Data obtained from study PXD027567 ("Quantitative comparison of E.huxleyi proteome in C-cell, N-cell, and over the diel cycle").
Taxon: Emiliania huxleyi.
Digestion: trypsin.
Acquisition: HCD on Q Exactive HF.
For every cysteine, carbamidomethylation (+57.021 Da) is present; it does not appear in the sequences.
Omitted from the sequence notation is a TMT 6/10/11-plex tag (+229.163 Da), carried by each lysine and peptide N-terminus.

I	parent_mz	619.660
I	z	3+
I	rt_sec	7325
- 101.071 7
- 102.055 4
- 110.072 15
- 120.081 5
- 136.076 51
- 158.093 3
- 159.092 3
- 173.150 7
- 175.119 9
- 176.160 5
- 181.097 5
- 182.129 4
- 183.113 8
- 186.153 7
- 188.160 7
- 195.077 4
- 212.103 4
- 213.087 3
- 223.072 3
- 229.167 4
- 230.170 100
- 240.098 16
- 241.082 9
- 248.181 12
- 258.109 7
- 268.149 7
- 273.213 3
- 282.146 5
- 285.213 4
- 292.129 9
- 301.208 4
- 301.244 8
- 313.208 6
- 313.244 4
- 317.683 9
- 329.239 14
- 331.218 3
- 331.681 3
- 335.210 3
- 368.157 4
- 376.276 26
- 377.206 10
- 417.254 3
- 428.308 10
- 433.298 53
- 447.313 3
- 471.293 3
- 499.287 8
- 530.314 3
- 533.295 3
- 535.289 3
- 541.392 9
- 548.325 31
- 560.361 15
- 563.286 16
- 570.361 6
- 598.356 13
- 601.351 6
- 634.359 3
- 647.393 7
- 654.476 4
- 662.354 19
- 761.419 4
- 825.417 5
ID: M[Oxidation]WVYQEQVDGK - near certain
Mods: oxidation on M1
Theoretical neutral mass: 1855.9544 Da
Intensity explained: 56%
Precursor neutral mass: 1855.958 Da
Order not fixed by the main ion series: Q5-Q7
Fragment matches: 376.276: y1; 433.298: y2; 548.325: y3; 647.393: y4; 377.206: b1; 563.286: b2; 662.354: b3; 825.417: b4; 530.314: y3-H2O; 499.287: b2-CH4SO; 598.356: b3-CH4SO; 761.419: b4-CH4SO; 535.289: a2; 634.359: a3; 101.071: imm(Q); 102.055: imm(E); 136.076: imm(Y); 159.092: imm(W); 230.170: tag ion